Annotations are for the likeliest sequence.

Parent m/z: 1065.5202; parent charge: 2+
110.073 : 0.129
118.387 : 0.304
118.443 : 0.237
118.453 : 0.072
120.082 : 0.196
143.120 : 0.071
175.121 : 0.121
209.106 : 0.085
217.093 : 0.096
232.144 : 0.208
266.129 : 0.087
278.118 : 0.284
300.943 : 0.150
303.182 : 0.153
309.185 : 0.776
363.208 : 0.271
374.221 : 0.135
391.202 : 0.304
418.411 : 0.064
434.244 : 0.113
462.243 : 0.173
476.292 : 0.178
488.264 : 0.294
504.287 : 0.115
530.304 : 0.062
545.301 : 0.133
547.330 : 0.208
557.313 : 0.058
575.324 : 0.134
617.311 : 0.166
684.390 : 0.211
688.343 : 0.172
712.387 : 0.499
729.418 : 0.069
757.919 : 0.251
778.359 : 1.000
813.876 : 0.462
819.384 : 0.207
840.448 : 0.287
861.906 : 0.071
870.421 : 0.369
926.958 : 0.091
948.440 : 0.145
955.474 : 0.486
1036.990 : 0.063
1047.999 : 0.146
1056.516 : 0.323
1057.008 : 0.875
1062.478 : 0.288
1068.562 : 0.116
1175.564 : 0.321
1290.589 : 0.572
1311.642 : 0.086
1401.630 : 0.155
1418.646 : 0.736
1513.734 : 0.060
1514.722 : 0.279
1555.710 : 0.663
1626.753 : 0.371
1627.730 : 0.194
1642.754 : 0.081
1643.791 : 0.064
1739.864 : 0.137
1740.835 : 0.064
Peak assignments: 175.121 -> y1 +R, 232.144 -> y2 +G, 303.182 -> y3 +A, 374.221 -> y4 +A, 488.264 -> y5 +N, 617.311 -> y6 +E, 688.343 -> y7 +A, 819.384 -> y8 +M, 948.440 -> y9 +E, 1062.478 -> y10 +N, 1175.564 -> y11 +L, 1290.589 -> y12 +D, 1418.646 -> y13 +Q, 1555.710 -> y14 +H, 778.359 -> y14^2, 1626.753 -> y15 +A, 813.876 -> y15^2, 870.421 -> y16^2 +L, 926.958 -> y17^2 +I, 278.118 -> b3 +GYG, 391.202 -> b4 +I, 504.287 -> b5 +L, 575.324 -> b6 +A, 712.387 -> b7 +H, 840.448 -> b8 +Q, 955.474 -> b9 +D, 1068.562 -> b10 +L, 1311.642 -> b12 +NE, 1513.734 -> b14 +MA, 1642.754 -> b15 +E, 1401.630 -> y13-NH3, 861.906 -> y16-NH3^2, 557.313 -> b6-H2O, 363.208 -> a4, 476.292 -> a5, 547.330 -> a6, 684.390 -> a7, 1056.516 -> precursor-H2O^2, 1057.008 -> precursor-NH3^2, 209.106 -> int AH, 266.129 -> int HQ, 110.073 -> imm. H
Top candidate: GYGILAHQDLNEMAENAAGR
Conf.: secure, 99%
Mods: none | Elemental formula: C89H140N28O31S | Precursor mass error: +14.0 ppm | Matched intensity: 76% | Order not shown by the fragments: G1-G3

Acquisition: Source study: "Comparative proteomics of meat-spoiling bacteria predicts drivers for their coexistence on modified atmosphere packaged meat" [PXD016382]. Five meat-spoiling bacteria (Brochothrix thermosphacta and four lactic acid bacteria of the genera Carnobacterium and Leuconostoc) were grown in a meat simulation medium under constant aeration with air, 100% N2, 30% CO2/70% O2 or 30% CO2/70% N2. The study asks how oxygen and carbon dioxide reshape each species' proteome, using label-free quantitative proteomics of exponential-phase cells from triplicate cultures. Enzyme: trypsin. Spectra were acquired by HCD fragmentation; the instrument was Q Exactive HF-X.